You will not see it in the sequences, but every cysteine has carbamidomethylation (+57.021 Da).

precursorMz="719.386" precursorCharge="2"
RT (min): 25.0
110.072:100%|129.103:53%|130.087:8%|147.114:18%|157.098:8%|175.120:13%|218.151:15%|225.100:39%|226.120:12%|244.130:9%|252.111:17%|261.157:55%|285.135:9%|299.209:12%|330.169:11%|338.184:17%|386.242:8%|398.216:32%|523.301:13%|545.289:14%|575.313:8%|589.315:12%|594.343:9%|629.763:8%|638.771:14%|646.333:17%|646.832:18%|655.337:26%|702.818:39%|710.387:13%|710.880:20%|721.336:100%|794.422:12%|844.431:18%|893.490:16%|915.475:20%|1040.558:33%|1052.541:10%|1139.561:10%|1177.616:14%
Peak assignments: y1 +K (147.114), y2 +N (261.157), y3 +H (398.216), y4 +F (545.289), y7 +AEV (844.431), y8 +A (915.475), y9 +H (1052.541), y10 +S (1139.561), y12^2 +GI (655.337), b3 +KGI (299.209), b4 +S (386.242), b5 +H (523.301), b6 +A (594.343), b8 +AE (794.422), b9 +V (893.490), b10 +F (1040.558), b11 +H (1177.616), b11^2 (589.315), b12^2 +N (646.333), y1-H2O (129.103), y1-NH3 (130.087), y2-NH3 (244.130), y12-NH3^2 (646.832), prec-H2O^2 (710.387), prec-NH3^2 (710.880), SH internal (225.100), HN internal (252.111), FH internal (285.135), ISH internal (338.184), imm H (110.072)
Peptide call: KGISHAAEVFHNK
P(correct): 0.99
Other candidates: none
Mods: none
Formula: C64H100N20O18
Calculated mass: 1436.7524 Da
Share of listed intensity explained: 74%
Backbone bonds with an ion: 10 of 12
Source protein: Proteasome assembly chaperone 2 (CAALFM_C207220WA, A0A1D8PHU2)
Location: 72-84
Order not shown by the fragments: G2-I3, A7-E8

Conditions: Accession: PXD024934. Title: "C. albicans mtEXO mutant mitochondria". organism=Candida albicans. Experimental condition: material: isolated mitochondria; extract: FASP trypsin digest. Proteins were subjected to digestion with trypsin. The instrument was LTQ Orbitrap Elite, and the fragmentation method was HCD.